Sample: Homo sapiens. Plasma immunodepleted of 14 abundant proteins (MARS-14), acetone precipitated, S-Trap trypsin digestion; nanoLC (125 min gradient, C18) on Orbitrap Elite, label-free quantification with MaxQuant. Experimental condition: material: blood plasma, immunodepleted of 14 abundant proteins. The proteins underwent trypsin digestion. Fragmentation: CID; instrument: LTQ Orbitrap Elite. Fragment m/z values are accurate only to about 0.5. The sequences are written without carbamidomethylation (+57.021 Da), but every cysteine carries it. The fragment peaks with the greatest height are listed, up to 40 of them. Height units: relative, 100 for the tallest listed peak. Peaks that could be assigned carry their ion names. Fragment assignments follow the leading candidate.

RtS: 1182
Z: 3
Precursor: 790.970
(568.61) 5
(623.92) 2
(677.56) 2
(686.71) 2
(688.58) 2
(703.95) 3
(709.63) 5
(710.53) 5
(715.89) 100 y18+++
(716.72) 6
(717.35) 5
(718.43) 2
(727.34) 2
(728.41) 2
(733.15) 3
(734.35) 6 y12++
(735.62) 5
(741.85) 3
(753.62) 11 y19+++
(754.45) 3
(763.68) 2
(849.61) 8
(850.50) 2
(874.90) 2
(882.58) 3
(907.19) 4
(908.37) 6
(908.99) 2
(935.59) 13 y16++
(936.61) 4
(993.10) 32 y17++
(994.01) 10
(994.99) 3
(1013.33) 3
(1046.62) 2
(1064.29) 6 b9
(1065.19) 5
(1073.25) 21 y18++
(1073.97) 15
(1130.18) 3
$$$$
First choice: LLCN(+0.98)GDN(+0.98)DCGDQSDEANCRR
Confidence: 0.30
Close rivals: LLCN(+0.98)GDNDCGDQSDEAN(+0.98)CRR (0.25); LLCN(+0.98)GDNDCGDQ(+0.98)SDEANCRR (0.10); LLCNGDN(+0.98)DCGDQSDEAN(+0.98)CRR (0.10)
Positional isomers that this scan does not fully resolve.